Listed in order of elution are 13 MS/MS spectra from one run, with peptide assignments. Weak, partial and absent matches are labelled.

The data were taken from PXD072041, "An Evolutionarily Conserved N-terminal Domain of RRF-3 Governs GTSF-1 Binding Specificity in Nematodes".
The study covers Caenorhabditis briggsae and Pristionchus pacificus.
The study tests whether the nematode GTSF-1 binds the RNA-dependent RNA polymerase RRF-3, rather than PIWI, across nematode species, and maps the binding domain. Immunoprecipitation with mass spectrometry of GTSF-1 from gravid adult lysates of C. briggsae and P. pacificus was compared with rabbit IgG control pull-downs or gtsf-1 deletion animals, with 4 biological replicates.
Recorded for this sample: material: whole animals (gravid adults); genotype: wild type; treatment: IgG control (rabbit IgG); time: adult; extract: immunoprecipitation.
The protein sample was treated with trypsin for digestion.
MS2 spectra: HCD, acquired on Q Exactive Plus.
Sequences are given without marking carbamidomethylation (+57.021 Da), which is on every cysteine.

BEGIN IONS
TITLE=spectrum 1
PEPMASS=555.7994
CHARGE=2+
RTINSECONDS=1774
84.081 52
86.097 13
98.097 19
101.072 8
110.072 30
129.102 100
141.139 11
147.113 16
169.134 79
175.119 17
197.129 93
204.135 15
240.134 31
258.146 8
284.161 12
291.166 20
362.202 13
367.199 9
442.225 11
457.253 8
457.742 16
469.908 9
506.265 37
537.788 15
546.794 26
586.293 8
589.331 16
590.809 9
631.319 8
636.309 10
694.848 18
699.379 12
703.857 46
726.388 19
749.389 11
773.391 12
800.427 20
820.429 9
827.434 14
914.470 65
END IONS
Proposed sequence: (+26.02)-VASTHNIASGK (confidence 40%)
Peak assignments:
mz,ion
147.11,y(1)
204.14,y(2)
291.17,y(3)
362.20,y(4)
589.33,y(6)
726.39,y(7)
827.43,y(8)
914.47,y(9)
457.74,y(9)^2+
197.13,b(2)
284.16,b(3)
636.31,b(6)
749.39,b(7)
820.43,b(8)
129.10,y(1)-18
367.20,b(4)-18
98.10,a(1)
169.13,a(2)
546.79,prec-18^2+
84.08,K-17 immonium
86.10,L/I immonium
110.07,H immonium

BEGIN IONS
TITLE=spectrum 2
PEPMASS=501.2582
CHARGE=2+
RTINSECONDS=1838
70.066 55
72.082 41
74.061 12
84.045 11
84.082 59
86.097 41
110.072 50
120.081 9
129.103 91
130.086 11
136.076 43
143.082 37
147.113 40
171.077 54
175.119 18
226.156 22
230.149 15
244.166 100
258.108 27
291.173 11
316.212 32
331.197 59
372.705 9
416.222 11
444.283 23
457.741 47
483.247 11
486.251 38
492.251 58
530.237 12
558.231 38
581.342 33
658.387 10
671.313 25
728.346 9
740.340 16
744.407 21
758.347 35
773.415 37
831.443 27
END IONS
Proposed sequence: (+26.02)-SGSYHLSPK (confidence 25%)
Peak assignments:
mz,ion
147.11,y(1)
244.17,y(2)
331.20,y(3)
444.28,y(4)
581.34,y(5)
291.17,y(5)^2+
744.41,y(6)
372.71,y(6)^2+
831.44,y(7)
416.22,y(7)^2+
171.08,b(2)
258.11,b(3)
558.23,b(5)
671.31,b(6)
758.35,b(7)
129.10,y(1)-18
130.09,y(1)-17
226.16,y(2)-18
740.34,b(7)-18
143.08,a(2)
530.24,a(5)
492.25,prec-18^2+
70.07,P immonium
84.08,K-17 immonium
86.10,L/I immonium
110.07,H immonium
136.08,Y immonium

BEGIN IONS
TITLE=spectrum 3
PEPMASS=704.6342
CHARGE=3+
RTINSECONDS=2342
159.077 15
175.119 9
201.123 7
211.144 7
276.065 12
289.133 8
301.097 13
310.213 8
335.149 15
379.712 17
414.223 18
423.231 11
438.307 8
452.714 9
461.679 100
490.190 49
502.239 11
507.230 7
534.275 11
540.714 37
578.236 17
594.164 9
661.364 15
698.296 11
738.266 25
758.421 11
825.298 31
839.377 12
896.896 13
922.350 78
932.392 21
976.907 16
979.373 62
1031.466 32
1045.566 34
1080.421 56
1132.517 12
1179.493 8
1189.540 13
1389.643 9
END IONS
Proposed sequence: GTCDCKPLVTGPSCNECR with an M+1 precursor (confidence 99%)
Peak assignments:
mz,ion
175.12,y(1)
335.15,y(2)
578.24,y(4)
738.27,y(5)
825.30,y(6)
922.35,y(7)
461.68,y(7)^2+
979.37,y(8)
490.19,y(8)^2+
1080.42,y(9)
540.71,y(9)^2+
1179.49,y(10)
839.38,y(14)^2+
896.90,y(15)^2+
976.91,y(16)^2+
159.08,b(2)
594.16,b(5)
932.39,b(8)
1031.47,b(9)
1132.52,b(10)
1189.54,b(11)
301.10,b(3)-18
507.23,b(9)-18^2+
698.30,prec-18^3+
201.12,internal-VT
211.14,internal-PL
276.07,internal-CD
289.13,internal-CK
310.21,internal-PLV
438.31,internal-KPLV

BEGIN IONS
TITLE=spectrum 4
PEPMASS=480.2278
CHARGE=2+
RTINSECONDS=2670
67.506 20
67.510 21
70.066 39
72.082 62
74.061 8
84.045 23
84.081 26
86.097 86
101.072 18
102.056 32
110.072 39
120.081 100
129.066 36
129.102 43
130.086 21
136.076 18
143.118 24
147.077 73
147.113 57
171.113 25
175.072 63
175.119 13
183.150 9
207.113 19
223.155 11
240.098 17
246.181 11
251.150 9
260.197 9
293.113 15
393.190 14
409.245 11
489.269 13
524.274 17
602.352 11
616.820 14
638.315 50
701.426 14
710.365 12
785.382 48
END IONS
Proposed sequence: SSFNN(+0.98)YVK (confidence 95%)
Peak assignments:
mz,ion
147.11,y(1)
246.18,y(2)
409.25,y(3)
524.27,y(4)
638.32,y(5)
785.38,y(6)
175.07,b(2)
129.10,y(1)-18
130.09,y(1)-17
147.08,a(2)
72.08,V immonium
84.08,K-17 immonium
120.08,F immonium
136.08,Y immonium

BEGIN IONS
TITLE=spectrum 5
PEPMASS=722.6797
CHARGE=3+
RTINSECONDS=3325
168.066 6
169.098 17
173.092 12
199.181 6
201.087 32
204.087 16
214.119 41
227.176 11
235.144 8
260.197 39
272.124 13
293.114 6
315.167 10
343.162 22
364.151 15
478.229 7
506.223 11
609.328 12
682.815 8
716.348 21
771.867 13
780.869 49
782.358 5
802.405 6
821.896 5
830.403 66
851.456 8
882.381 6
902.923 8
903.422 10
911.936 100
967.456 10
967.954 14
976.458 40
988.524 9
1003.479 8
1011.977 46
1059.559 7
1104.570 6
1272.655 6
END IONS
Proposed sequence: AAAEYVENEEAHSNKFDLK with an M+1 precursor (confidence 99%)
Peak assignments:
mz,ion
260.20,y(2)
851.46,y(7)
988.52,y(8)
1059.56,y(9)
716.35,y(12)^2+
780.87,y(13)^2+
830.40,y(14)^2+
911.94,y(15)^2+
976.46,y(16)^2+
1011.98,y(17)^2+
214.12,b(3)
343.16,b(4)
506.22,b(5)
771.87,y(13)-18^2+
821.90,y(14)-17^2+
902.92,y(15)-18^2+
903.42,y(15)-17^2+
967.46,y(16)-18^2+
315.17,a(4)
478.23,a(5)
173.09,internal-AE-28
201.09,internal-AE
272.12,internal-AAE
293.11,internal-EY
364.15,internal-AEY
967.95,y(16)-18^2+ isotope

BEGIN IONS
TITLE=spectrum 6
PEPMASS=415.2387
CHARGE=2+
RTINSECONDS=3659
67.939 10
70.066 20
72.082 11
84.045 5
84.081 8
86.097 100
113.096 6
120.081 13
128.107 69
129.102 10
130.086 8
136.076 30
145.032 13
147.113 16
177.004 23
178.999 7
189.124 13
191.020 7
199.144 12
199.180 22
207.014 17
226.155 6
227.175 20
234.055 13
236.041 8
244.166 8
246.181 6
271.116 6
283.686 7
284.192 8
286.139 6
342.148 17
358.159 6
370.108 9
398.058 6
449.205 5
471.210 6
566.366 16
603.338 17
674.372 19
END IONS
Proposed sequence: (+42.01)-LADELVK (confidence 75%)
Peak assignments:
mz,ion
147.11,y(1)
246.18,y(2)
603.34,y(5)
674.37,y(6)
471.21,b(4)
129.10,y(1)-18
130.09,y(1)-17
128.11,a(1)
199.14,a(2)
358.16,internal-DEL
72.08,V immonium
84.05,E-18 immonium
84.08,K-17 immonium
86.10,L/I immonium

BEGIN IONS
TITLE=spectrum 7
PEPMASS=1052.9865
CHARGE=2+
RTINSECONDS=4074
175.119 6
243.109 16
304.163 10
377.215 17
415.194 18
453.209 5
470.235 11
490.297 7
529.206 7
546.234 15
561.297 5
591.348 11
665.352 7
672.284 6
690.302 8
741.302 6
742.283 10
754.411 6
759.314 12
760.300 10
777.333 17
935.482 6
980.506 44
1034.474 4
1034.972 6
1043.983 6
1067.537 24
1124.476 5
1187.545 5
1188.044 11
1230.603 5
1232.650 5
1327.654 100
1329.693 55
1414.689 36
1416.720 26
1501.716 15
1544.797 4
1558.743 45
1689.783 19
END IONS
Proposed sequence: ATNQMGSSPYSPEYTITTR with an M+1 precursor (confidence 99%)
Peak assignments:
mz,ion
175.12,y(1)
377.22,y(3)
490.30,y(4)
591.35,y(5)
754.41,y(6)
980.51,y(8)
1067.54,y(9)
1230.60,y(10)
1327.65,y(11)
1414.69,y(12)
1501.72,y(13)
1558.74,y(14)
1689.78,y(15)
415.19,b(4)
546.23,b(5)
1124.48,b(11)
529.21,b(5)-17
672.28,b(7)-18
759.31,b(8)-18
760.30,b(8)-17
1043.98,prec-17^2+
243.11,internal-NQ

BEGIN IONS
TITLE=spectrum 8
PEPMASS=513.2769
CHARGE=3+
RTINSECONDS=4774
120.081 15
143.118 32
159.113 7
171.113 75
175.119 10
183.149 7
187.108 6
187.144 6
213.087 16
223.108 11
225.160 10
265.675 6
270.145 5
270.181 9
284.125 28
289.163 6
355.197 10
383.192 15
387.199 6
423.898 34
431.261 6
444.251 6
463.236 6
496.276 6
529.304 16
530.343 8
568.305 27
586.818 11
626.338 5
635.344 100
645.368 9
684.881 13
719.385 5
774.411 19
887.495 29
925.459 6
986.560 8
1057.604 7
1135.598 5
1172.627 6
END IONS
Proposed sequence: no reliable match

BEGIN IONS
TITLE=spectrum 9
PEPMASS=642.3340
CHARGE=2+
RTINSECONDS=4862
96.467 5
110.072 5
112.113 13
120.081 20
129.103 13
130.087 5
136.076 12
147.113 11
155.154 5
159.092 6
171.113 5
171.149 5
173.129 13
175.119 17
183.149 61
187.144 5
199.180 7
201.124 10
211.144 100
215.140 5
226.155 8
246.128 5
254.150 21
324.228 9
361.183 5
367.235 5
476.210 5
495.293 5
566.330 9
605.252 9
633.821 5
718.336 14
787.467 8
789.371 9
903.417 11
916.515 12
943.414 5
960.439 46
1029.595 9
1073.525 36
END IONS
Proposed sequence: (+26.02)-LAIGNALEDADR (confidence 85%)
Peak assignments:
mz,ion
175.12,y(1)
361.18,y(3)
476.21,y(4)
605.25,y(5)
718.34,y(6)
789.37,y(7)
903.42,y(8)
960.44,y(9)
1073.53,y(10)
211.14,b(2)
324.23,b(3)
495.29,b(5)
566.33,b(6)
943.41,y(9)-17
112.11,a(1)
183.15,a(2)
633.82,prec-17^2+
171.11,internal-IG

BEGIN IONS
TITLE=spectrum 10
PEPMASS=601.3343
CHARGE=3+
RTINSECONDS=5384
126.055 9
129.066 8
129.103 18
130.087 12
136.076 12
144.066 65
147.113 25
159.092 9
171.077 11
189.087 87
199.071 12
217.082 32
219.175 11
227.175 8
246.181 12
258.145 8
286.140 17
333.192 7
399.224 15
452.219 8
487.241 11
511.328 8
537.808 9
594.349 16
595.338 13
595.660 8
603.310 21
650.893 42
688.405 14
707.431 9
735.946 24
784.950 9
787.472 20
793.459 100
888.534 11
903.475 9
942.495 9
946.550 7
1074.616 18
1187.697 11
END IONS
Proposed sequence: DTN(+0.98)GILLWERPFIVK (confidence 90%)
Peak assignments:
mz,ion
147.11,y(1)
246.18,y(2)
888.53,y(7)
1074.62,y(8)
537.81,y(8)^2+
1187.70,y(9)
594.35,y(9)^2+
650.89,y(10)^2+
707.43,y(11)^2+
735.95,y(12)^2+
793.46,y(13)^2+
217.08,b(2)
129.10,y(1)-18
130.09,y(1)-17
784.95,y(13)-17^2+
199.07,b(2)-18
189.09,a(2)
595.34,prec-18^3+
595.66,prec-17^3+
227.18,internal-IL
286.14,internal-N(+0.98)GI
399.22,internal-N(+0.98)GIL
159.09,W immonium

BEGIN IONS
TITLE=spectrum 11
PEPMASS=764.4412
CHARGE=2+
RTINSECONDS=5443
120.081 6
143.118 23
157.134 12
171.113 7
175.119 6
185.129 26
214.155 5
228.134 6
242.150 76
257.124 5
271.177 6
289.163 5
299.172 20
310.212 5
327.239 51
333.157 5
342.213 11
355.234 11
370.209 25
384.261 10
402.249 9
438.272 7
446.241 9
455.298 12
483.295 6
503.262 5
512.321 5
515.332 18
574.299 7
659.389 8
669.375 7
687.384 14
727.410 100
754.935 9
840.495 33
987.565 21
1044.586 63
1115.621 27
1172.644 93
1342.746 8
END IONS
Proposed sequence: IAGIGAGFIPDILNR with an M+1 precursor (confidence 99%)
Peak assignments:
mz,ion
175.12,y(1)
289.16,y(2)
402.25,y(3)
515.33,y(4)
727.41,y(6)
840.50,y(7)
987.57,y(8)
1044.59,y(9)
1115.62,y(10)
1172.64,y(11)
1342.75,y(13)
185.13,b(2)
242.15,b(3)
355.23,b(4)
483.30,b(6)
687.38,b(8)
669.38,b(8)-18
157.13,a(2)
214.16,a(3)
327.24,a(4)
455.30,a(6)
659.39,a(8)
754.94,prec-18^2+
143.12,internal-GI-28
171.11,internal-GI
228.13,internal-LN
299.17,internal-AGIG
333.16,internal-GAGF
120.08,F immonium

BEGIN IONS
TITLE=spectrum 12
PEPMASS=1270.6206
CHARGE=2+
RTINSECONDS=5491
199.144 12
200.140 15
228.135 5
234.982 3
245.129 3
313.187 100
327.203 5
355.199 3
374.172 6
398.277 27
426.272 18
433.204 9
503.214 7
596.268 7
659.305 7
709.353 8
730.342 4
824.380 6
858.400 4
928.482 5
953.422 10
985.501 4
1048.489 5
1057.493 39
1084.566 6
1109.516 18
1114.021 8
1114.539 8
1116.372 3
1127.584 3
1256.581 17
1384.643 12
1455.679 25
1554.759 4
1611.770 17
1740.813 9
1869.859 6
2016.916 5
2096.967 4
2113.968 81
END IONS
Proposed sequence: VVNIPFEEGVAQFGVEDLYREE with an M+1 precursor (confidence 99%)
Peak assignments:
mz,ion
433.20,y(3)
596.27,y(4)
709.35,y(5)
824.38,y(6)
953.42,y(7)
1109.52,y(9)
1256.58,y(10)
1384.64,y(11)
1455.68,y(12)
1554.76,y(13)
1611.77,y(14)
1740.81,y(15)
1869.86,y(16)
2016.92,y(17)
2113.97,y(18)
1057.49,y(18)^2+
199.14,b(2)
313.19,b(3)
426.27,b(4)
928.48,b(8)
985.50,b(9)
1084.57,b(10)
1048.49,y(18)-18^2+
398.28,a(4)
200.14,internal-NI-28
228.14,internal-NI
245.13,internal-PF
327.20,internal-VNI
374.17,internal-PFE
503.21,internal-PFEE
659.31,internal-PFEEGV

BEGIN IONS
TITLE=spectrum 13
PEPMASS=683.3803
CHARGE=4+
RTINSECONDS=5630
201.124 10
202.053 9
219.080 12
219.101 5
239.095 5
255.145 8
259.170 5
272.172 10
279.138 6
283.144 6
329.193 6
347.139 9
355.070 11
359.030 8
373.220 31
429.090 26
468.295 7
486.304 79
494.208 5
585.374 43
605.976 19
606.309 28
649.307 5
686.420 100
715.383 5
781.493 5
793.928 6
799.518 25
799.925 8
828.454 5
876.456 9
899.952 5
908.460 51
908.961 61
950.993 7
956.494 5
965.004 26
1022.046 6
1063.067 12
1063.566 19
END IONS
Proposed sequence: AM(+15.99)QFYLDHKPLLLNDLLTVLTPR with an M+3 precursor (confidence 99%)
Peak assignments:
mz,ion
272.17,y(2)
373.22,y(3)
486.30,y(4)
585.37,y(5)
686.42,y(6)
219.08,b(2)
347.14,b(3)
494.21,b(4)
793.93,b(13)^2+
908.46,b(15)^2+
605.98,b(15)^3+
965.00,b(16)^2+
255.15,y(2)-17
468.30,y(4)-18
781.49,y(7)-18
899.95,b(15)-17^2+
956.49,b(16)-17^2+
1063.07,b(18)-18^2+
201.12,internal-TV
606.31,b(15)^3+ isotope
908.96,b(15)^2+ isotope
1063.57,b(18)-18^2+ isotope